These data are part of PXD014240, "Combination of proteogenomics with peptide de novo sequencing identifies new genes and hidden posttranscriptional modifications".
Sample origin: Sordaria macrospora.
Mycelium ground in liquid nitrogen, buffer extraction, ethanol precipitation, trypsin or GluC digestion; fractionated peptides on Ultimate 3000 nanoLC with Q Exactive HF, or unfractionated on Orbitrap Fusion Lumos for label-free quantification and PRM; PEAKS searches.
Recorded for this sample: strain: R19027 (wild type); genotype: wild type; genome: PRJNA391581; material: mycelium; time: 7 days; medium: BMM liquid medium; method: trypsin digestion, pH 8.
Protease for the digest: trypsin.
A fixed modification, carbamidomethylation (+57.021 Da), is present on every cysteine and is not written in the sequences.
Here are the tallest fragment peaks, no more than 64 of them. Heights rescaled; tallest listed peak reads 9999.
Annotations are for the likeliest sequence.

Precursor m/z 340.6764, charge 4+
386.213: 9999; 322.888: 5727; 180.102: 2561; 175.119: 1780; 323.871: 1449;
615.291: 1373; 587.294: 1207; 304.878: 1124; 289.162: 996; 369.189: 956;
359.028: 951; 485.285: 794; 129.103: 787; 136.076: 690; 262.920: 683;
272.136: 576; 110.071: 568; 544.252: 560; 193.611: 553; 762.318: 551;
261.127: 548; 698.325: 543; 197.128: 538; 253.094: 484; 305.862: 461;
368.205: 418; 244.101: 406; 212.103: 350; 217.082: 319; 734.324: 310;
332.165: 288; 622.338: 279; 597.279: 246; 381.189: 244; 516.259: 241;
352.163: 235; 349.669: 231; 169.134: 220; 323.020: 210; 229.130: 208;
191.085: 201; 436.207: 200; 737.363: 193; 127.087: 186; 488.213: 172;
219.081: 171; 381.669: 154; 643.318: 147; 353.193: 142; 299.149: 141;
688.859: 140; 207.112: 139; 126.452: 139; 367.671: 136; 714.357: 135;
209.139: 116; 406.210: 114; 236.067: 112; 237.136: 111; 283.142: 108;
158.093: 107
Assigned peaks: 175.119 -> y1+ +R; 289.162 -> y2+ +N; 386.213 -> y3+ +P; 193.611 -> y3++; 485.285 -> y4+ +V; 622.338 -> y5+ +H; 737.363 -> y6+ +D; 369.189 -> y6++; 261.127 -> b2+ +LM(+15.99); 332.165 -> b3+ +A; 158.093 -> y1-NH3+; 272.136 -> y2-NH3+; 368.205 -> y3-H2O+; 615.291 -> y10-NH3++; 197.128 -> b2-CH4SO+; 191.085 -> M(+15.99)A-CO internal; 209.139 -> HV-CO internal; 212.103 -> PN internal; 219.081 -> M(+15.99)A internal; 237.136 -> HV internal; 253.094 -> DH internal; 352.163 -> DHV internal; 381.189 -> KDH internal; 544.252 -> YKDH internal; 110.071 -> Imm-H; 136.076 -> Imm-Y
Interpretation: LM(+15.99)AYKDHVPNR
Certainty: 0.99
Calculated mass: 1358.6765 Da
Precursor mass error: -0.0 ppm
Share of listed intensity explained: 53%
Bond coverage: 8 of 10
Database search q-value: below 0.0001
Source protein: Peptidase M20 domain-containing protein 2 (SMACR_07765, A0A8S8ZP68)
Location: 318-328
Organism: Sordaria macrospora
Precursor neutral mass: 1358.676 Da